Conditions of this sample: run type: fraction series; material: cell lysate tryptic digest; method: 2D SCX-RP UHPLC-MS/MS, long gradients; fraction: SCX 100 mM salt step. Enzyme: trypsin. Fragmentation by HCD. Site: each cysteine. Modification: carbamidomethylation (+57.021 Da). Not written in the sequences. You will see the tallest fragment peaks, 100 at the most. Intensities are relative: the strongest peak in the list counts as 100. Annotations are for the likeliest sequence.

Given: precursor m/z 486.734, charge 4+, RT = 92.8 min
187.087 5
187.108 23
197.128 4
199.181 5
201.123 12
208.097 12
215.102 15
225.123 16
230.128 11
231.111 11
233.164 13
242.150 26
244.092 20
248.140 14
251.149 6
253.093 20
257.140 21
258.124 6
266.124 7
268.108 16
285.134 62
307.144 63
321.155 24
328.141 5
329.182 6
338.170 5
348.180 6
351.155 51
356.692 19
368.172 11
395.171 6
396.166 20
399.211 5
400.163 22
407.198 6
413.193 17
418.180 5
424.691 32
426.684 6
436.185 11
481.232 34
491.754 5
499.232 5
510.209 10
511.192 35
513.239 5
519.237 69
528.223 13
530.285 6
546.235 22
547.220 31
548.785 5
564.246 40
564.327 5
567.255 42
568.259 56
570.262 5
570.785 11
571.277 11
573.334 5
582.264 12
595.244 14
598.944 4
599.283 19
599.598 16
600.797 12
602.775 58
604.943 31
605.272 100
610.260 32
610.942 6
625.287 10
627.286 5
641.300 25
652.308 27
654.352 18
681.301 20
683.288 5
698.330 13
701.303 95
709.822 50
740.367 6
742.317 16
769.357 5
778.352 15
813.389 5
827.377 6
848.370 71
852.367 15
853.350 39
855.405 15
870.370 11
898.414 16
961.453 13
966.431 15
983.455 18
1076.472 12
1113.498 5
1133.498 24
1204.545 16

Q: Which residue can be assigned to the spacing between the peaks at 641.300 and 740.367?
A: The gap amounts to 99.067; the matching residue is valine (V) at residue mass 99.068.

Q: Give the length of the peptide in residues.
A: Number of residues: 16.

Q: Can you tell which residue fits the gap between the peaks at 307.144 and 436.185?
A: The gap equals 129.041 and corresponds to glutamine (Q) with deamidation, which has a residue mass of 129.043.

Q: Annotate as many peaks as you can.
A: internal DV-CO = 187.108, internal DV = 215.102, b2-NH3 = 225.123, b2 = 242.150, internal AGD = 244.092, internal HD = 253.093, internal FH-CO = 257.140, internal HQ = 266.124, internal FH = 285.134, y2 = 307.144, b5^2 = 321.155, y5^2 = 351.155, internal FHD = 400.163, internal QFH = 413.193, y6^2 = 424.691, y3 = 436.185, y7^2 = 481.232, internal FHDV = 499.232, y13^3 = 519.237, internal QFHD = 528.223, y4-H2O = 546.235, y4-NH3 = 547.220, y4 = 564.246, y9^2 = 567.255, y14^3 = 568.259, y10^2 = 602.775, y15^3 = 610.942, b5 = 641.300, y11^2 = 652.308, y5 = 701.303, y12^2 = 709.822, b6 = 740.367, y13^2 = 778.352, y6 = 848.370, y7 = 961.453, b9-NH3 = 966.431, b9 = 983.455, y8 = 1076.472, y9 = 1133.498, y10 = 1204.545

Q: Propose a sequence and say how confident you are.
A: LQFHDVAGDIFHQQ[Deamidated]CK (95%)

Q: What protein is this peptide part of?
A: Glucose-6-phosphate 1-dehydrogenase (G6PD, P11413), residues 371 to 386.

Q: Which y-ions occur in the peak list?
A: y2, y3, y4, y5, y6, y7, y8, y9, y10, y11, y12, y13, y14 and y15.

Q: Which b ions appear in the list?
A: b2, b5, b6 and b9.